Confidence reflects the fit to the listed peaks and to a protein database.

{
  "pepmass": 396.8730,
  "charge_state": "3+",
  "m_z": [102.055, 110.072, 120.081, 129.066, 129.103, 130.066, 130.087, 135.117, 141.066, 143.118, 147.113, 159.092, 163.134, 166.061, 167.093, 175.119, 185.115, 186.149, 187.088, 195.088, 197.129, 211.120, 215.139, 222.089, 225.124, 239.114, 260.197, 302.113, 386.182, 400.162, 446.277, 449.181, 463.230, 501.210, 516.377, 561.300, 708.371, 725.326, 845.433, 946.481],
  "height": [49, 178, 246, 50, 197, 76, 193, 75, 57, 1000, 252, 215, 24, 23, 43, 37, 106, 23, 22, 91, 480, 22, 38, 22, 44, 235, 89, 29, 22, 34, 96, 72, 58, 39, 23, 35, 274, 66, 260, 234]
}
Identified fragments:
a1: 102.055
imm H: 110.072
imm F: 120.081
y1-H2O: 129.103
y1-NH3: 130.087
y1: 147.113
imm W: 159.092
int TH-CO: 211.120
a2: 215.139
b2-H2O: 225.124
int TH: 239.114
y2: 260.197
int DW: 302.113
int THF: 386.182
int HFD: 400.162
y3: 446.277
int FDW: 449.181
b4-H2O: 463.230
int THFD: 501.210
y4: 561.300
y5: 708.371
b6-H2O: 725.326
y6: 845.433
y7: 946.481
Putative peptide: ELTHFDWLK [0.99]
Calculated mass: 1187.5975 Da
Mass error: -0.3 ppm
Intensity explained: 58%
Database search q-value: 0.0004
Protein match: Dynein heavy chain, putative (Tb03.27F10.490, Q57WX6)
Protein positions: 1815-1823
Organism: Trypanosoma brucei
Order not shown by the fragments: E1-L2

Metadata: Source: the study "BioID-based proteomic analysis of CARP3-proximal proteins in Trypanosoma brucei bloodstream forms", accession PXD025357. This one is from Trypanosoma brucei. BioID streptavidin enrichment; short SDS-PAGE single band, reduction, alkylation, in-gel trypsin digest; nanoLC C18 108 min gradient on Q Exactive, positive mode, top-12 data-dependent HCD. Sample conditions: material: cells; time: bloodstream form. The protein sample was treated with trypsin for digestion. Instrument | Q Exactive. Fragment m/z values are singly charged equivalents where a charge could be assigned, and as recorded otherwise.